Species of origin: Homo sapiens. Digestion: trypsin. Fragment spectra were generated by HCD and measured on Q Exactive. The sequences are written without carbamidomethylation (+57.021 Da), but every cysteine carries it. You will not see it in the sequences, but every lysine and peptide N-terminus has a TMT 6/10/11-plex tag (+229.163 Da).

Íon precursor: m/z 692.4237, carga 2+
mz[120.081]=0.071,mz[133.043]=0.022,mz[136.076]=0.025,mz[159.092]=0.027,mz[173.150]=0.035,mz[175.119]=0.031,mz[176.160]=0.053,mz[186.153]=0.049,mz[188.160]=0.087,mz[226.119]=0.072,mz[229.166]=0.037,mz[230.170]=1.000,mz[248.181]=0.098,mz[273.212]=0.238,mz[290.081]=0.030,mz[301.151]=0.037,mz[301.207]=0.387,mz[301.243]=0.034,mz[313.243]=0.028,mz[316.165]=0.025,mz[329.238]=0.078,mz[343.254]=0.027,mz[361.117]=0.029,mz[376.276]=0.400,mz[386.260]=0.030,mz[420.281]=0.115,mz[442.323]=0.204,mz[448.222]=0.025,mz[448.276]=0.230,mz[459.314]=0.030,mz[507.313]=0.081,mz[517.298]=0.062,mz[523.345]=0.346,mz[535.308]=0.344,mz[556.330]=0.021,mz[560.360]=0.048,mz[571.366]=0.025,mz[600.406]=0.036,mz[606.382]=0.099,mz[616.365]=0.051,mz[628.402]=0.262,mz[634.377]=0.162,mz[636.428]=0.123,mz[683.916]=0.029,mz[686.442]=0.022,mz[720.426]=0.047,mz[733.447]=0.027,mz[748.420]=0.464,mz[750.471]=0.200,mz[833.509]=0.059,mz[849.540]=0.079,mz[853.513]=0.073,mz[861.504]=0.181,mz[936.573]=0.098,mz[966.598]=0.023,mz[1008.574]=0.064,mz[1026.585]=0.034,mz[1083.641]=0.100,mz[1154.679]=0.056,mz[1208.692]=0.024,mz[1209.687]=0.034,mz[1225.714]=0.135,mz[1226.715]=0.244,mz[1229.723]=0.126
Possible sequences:
1. AFSVNIFK	99%
Modified residues: only the fixed ones | Calculated monoisotopic mass: 1382.8328 Da | Protein: Lysosome-associated membrane glycoprotein 1 (LAMP1, P11279) | Protein positions: 349-356 | Observed mass: 1382.833 Da | Stretches of unproven order: none
Fragment assignments: y1 376.276, y2 523.345, y3 636.428, y4 750.471, y5 849.540, y6 936.573, y7 1083.641, b1 301.207, b2 448.276, b3 535.308, b4 634.377, b5 748.420, b6 861.504, b7 1008.574, y4-17 733.447, b3-18 517.298, b4-18 616.365, a1 273.212, a2 420.281, a3 507.313, a4 606.382, a5 720.426, a6 833.509, prec-17^2 683.916, int SVN 301.151, int FSVN 448.222, immonium F 120.081, cleaved tag 230.170